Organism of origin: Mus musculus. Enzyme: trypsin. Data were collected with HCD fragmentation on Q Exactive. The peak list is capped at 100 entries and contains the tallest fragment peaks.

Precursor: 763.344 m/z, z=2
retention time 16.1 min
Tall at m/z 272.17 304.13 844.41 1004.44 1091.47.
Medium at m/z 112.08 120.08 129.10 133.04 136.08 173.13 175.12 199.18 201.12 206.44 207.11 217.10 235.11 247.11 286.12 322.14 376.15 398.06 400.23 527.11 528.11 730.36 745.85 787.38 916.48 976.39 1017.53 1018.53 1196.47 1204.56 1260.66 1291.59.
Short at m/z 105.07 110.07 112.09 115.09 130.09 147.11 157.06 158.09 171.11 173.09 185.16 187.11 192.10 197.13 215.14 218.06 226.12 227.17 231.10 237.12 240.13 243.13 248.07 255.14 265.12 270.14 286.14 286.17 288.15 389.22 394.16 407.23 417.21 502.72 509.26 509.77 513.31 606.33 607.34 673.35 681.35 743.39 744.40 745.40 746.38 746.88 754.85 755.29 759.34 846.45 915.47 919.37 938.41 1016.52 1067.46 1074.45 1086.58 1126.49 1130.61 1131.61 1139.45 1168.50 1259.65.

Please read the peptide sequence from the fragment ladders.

A neutral mass of 1524.673 Da follows from the precursor at m/z 763.344 with charge 2+.

y ladder as read from the C-terminus, with water plus a proton (19.018) as the base:
y1 175.12: +156.10 = R
y2 272.17: +97.05 = P
y3 400.23: +128.06 = Q
y4 513.31: +113.08 = L/I
y5 673.35: +160.04 = C(+57.02)
y6 730.36: +57.01 = G
y7 787.38: +57.02 = G
y8 844.41: +57.03 = G
y9 1004.44: +160.03 = C(+57.02)
y10 1091.47: +87.03 = S
y11 1204.56: +113.09 = L/I
y12 1291.59: +87.03 = S
From the last y ion up to MH+: 234.09 = a mass that would fit A + Y, or F + S

b ladder from the N-terminus, baseline proton = 1.007:
b2 235.11: +234.10 = a mass that would fit A + Y, or F + S, or H + P
b3 322.14: +87.03 = S

These steps get as far as [gap 234.10]SLSC[+57.0215]GGGC[+57.0215]LQPR, leaving the gaps open. Mass does not tell L from I, so L stands for either.

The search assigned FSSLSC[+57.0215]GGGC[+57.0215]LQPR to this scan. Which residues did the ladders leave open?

Gap 234.10 -> FS (234.100)
Total: 1524.681 Da calculated, 1524.673 Da from the precursor.

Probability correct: 0.99
Fragment matches: y10 (1091.47); y8 (844.41); y2 (272.17); y9 (1004.44); b3-H2O (304.13); immonium F (120.08); y1 (175.12); immonium C(cam) (133.04); y7 (787.38); b2-H2O (217.10); internal SL-CO (173.13); y6 (730.36); a2 (207.11); internal SL (201.12); b2 (235.11); y3 (400.23); y11 (1204.56); y12 (1291.59); b3 (322.14); internal SSL-H2O (270.14); y4 (513.31); internal QP (226.12); y5 (673.35); immonium R-NH3 (112.09); y2-NH3 (255.14); internal SC[+57.0215] (248.07); internal C[+57.0215]G (218.06); y9 2+ (502.72); internal SSL (288.15); b4-H2O (417.21); y1-NH3 (158.09)